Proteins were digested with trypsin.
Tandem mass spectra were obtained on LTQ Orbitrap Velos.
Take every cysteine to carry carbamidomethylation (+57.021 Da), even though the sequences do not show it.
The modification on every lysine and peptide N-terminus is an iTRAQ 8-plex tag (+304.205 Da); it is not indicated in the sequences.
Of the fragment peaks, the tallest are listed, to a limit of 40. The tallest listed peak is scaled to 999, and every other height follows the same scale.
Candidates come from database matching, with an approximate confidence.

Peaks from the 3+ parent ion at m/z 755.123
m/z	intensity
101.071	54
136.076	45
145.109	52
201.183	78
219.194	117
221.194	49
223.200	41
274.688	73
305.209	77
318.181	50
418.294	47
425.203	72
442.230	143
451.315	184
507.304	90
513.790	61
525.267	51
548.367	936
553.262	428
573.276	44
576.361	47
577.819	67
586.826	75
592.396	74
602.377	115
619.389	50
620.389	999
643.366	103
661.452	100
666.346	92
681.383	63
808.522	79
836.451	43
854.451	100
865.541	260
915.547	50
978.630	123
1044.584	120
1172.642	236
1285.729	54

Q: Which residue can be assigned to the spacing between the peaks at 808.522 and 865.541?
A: Observed difference: 57.019. Matching residue: glycine (G). Residue mass: 57.021.

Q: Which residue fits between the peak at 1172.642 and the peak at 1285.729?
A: The gap comes to 113.087. The residue that fits is leucine or isoleucine (L/I), residue mass 113.084.

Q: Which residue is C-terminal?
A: Lysine (K).

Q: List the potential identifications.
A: {"TTIPPTEQIIGFLPK": "firm"}

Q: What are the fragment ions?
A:
451.32	y1
548.37	y2
274.69	y2^2
661.45	y3
808.52	y4
865.54	y5
978.63	y6
507.30	b2
620.39	b3
915.55	b6
1044.58	b7
1172.64	b8
1285.73	b9
602.38	b3-18
592.40	a3
318.18	internal IGF
425.20	internal PPTE
553.26	internal PPTEQ
666.35	internal PPTEQI
101.07	Q immonium
305.21	whole tag

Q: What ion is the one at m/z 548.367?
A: For m/z 548.367, the assignment is y2: the last 2 residues (PK), charge 1+.

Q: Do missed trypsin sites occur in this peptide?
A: No missed cleavages.